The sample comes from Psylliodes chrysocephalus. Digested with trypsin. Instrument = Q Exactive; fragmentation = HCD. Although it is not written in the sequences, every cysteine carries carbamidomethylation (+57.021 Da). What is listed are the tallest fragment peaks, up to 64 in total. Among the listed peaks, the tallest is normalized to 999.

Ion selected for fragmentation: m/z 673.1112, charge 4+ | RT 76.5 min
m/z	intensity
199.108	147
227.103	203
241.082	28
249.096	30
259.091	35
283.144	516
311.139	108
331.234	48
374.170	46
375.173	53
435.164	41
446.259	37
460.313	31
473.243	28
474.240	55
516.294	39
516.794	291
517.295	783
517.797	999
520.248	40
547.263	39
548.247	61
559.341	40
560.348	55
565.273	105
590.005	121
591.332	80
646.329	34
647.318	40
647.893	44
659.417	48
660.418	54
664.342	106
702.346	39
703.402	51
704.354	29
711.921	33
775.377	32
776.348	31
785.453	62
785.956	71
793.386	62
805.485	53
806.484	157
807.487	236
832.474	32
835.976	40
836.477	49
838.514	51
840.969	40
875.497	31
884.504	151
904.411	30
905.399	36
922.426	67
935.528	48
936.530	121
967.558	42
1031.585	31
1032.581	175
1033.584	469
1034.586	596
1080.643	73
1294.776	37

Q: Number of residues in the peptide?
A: Its length is 23 residues.

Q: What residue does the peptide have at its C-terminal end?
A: K, lysine.

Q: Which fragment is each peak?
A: 460.313 [y4] | 838.514 [y7 +HIQ] | 967.558 [y8 +E] | 1080.643 [y9 +L] | 1294.776 [y11 +TI] | 647.893 [y11 2+] | 711.921 [y12 2+ +Q] | 785.453 [y13 2+ +F] | 835.976 [y14 2+ +T] | 884.504 [y15 2+ +P] | 590.005 [y15 3+] | 565.273 [b5] | 283.144 [b5 2+] | 664.342 [b6 +V] | 793.386 [b7 +E] | 922.426 [b8 +E] | 703.402 [y12-NH3 2+] | 875.497 [y15-H2O 2+] | 249.096 [b2-NH3] | 435.164 [b4-NH3] | 547.263 [b5-H2O] | 548.247 [b5-NH3] | 646.329 [b6-H2O] | 647.318 [b6-NH3] | 775.377 [b7-H2O] | 904.411 [b8-H2O] | 905.399 [b8-NH3] | 785.956 [y13 2+ iso1] | 836.477 [y14 2+ iso1]

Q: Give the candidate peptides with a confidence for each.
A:
#1 QHEGIVEEPTFQTILEHIQTLVK	0.99

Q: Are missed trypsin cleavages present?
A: Zero missed sites.

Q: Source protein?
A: Uncharacterized protein (PSYICH_LOCUS1754, A0A9P0CJC7), residues 115 to 137.